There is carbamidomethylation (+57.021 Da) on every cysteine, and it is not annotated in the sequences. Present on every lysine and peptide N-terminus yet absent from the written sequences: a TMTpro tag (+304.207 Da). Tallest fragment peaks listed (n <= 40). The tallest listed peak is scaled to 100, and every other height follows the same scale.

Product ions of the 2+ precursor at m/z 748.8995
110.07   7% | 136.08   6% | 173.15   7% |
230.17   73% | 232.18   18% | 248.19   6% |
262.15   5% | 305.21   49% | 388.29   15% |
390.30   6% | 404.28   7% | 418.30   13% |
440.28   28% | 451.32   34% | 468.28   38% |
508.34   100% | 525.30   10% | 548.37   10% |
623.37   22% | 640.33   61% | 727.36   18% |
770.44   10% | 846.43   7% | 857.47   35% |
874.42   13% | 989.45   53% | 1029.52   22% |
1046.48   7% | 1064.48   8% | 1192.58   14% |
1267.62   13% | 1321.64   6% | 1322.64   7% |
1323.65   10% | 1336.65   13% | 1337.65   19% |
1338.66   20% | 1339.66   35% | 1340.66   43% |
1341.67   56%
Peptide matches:
- YGDSFDGK - 99%
Modifications: only the fixed ones
Precursor mass error: +2.7 ppm
Observed mass: 1495.784 Da
Peak assignments: y2 at 508.34, b3 at 640.33, b6 at 989.45, whole tag at 305.21, b1 at 468.28, y5 at 857.47, y1 at 451.32, a1 at 440.28, y7 at 1029.52, y3 at 623.37, b4 at 727.36, b5 at 874.42, y4 at 770.44, b2 at 525.30, a5 at 846.43, b7 at 1046.48, imm Y at 136.08

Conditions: Derived from Arabidopsis thaliana. Sample conditions: material: seedlings; medium: MS solid medium. Digestion of the proteins employed trypsin. Spectra were recorded on Q Exactive HF using HCD fragmentation.